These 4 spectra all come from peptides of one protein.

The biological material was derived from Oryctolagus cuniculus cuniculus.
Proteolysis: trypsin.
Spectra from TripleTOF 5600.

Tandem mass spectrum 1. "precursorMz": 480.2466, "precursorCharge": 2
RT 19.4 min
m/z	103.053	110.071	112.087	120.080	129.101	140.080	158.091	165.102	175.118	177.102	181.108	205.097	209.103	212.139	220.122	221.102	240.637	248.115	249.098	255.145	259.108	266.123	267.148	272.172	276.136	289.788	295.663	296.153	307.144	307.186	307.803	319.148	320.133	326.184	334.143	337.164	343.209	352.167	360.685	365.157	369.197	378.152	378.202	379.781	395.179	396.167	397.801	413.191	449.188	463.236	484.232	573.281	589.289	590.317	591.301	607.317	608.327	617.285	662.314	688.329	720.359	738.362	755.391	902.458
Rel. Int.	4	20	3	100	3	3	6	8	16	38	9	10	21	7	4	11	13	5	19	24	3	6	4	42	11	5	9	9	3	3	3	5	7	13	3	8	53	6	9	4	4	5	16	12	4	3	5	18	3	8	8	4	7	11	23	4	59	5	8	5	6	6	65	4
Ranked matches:
#1 GFFQHAPR	99%
Explained peaks: 175.118 [y1] | 272.172 [y2] | 343.209 [y3] | 240.637 [y4²⁺] | 608.327 [y5] | 755.391 [y6] | 378.202 [y6²⁺] | 902.458 [y7] | 205.097 [b2] | 352.167 [b3] | 617.285 [b5] | 688.329 [b6] | 158.091 [y1-NH3] | 255.145 [y2-NH3] | 326.184 [y3-NH3] | 463.236 [y4-NH3] | 591.301 [y5-NH3] | 296.153 [y5-NH3²⁺] | 738.362 [y6-NH3] | 177.102 [a2] | 589.289 [a5] | 181.108 [HA-CO internal] | 209.103 [HA internal] | 266.123 [QH internal] | 276.136 [FQ internal] | 337.164 [QHA internal] | 413.191 [FQH internal] | 484.232 [FQHA internal] | 110.071 [H immonium] | 112.087 [R-NH3 immonium] | 120.080 [F immonium]

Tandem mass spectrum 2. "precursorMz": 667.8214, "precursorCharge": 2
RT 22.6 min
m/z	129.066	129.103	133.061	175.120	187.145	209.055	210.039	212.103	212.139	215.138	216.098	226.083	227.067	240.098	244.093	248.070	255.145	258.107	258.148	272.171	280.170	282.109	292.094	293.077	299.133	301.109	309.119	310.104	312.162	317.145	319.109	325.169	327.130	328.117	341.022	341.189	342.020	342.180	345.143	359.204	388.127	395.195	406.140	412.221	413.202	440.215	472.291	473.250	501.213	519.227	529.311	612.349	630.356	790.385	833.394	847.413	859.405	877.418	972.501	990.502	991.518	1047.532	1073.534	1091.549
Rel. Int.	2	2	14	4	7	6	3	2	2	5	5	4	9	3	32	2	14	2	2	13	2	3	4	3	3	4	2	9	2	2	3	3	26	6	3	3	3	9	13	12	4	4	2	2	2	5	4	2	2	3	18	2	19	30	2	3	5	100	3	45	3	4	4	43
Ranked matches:
#1 DQTLSC[Carbamidomethyl]TGLSPR	99%
Explained peaks: 175.120 [y1] | 272.171 [y2] | 359.204 [y3] | 472.291 [y4] | 529.311 [y5] | 630.356 [y6] | 790.385 [y7] | 877.418 [y8] | 990.502 [y9] | 1091.549 [y10] | 244.093 [b2] | 345.143 [b3] | 255.145 [y2-NH3] | 341.189 [y3-H2O] | 342.180 [y3-NH3] | 612.349 [y6-H2O] | 859.405 [y8-H2O] | 972.501 [y9-H2O] | 1073.534 [y10-H2O] | 226.083 [b2-H2O] | 227.067 [b2-NH3] | 327.130 [b3-H2O] | 328.117 [b3-NH3] | 440.215 [b4-H2O] | 216.098 [a2] | 317.145 [a3] | 187.145 [TL-CO internal] | 215.138 [TL internal] | 248.070 [SC[Carbamidomethyl] internal] | 319.109 [C[Carbamidomethyl]TG internal] | 406.140 [SC[Carbamidomethyl]TG internal]

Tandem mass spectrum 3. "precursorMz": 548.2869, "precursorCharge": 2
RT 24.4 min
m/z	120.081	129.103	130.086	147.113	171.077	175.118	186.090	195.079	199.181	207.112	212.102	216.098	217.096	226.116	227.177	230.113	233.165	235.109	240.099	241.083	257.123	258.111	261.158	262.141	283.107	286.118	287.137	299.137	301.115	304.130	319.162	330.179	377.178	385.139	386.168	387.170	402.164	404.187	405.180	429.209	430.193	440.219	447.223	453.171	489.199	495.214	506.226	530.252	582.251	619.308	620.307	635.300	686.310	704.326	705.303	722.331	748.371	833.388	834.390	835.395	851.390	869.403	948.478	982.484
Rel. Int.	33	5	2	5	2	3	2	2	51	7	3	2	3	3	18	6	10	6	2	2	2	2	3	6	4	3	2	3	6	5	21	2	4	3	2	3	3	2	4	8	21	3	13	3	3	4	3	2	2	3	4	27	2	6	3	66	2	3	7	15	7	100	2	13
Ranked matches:
#1 LLFSSTQGDK	99%
Explained peaks: 147.113 [y1] | 262.141 [y2] | 319.162 [y3] | 447.223 [y4] | 635.300 [y6] | 722.331 [y7] | 869.403 [y8] | 982.484 [y9] | 227.177 [b2] | 129.103 [y1-H2O] | 130.086 [y1-NH3] | 429.209 [y4-H2O] | 430.193 [y4-NH3] | 530.252 [y5-H2O] | 704.326 [y7-H2O] | 705.303 [y7-NH3] | 851.390 [y8-H2O] | 199.181 [a2] | 207.112 [FS-CO internal] | 212.102 [TQ-H2O internal] | 217.096 [FS-H2O internal] | 230.113 [TQ internal] | 233.165 [LF-CO internal] | 235.109 [FS internal] | 261.158 [LF internal] | 287.137 [TQG internal] | 301.115 [QGD internal] | 402.164 [TQGD internal] | 120.081 [F immonium]

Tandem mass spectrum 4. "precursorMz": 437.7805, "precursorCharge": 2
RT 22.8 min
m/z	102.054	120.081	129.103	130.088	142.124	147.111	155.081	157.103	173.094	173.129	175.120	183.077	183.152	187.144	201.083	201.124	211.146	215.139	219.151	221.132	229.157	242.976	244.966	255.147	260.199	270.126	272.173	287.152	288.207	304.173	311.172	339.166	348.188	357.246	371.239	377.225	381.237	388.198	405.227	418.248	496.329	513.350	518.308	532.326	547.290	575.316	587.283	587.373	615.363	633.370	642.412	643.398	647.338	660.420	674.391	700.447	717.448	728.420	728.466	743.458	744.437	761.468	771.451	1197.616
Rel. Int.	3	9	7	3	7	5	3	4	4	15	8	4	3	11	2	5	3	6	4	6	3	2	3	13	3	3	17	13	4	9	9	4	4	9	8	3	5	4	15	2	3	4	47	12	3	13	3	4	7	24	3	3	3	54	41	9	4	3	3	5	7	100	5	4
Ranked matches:
#1 ITFRPLK	99%
Explained peaks: 147.111 [y1] | 260.199 [y2] | 357.246 [y3] | 513.350 [y4] | 660.420 [y5] | 761.468 [y6] | 381.237 [y6²⁺] | 215.139 [b2] | 518.308 [b4] | 615.363 [b5] | 129.103 [y1-H2O] | 130.088 [y1-NH3] | 496.329 [y4-NH3] | 643.398 [y5-NH3] | 743.458 [y6-H2O] | 744.437 [y6-NH3] | 187.144 [a2] | 211.146 [PL internal] | 405.227 [TFR internal] | 120.081 [F immonium]

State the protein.
Leucine rich repeat containing 37A (G1SKG6).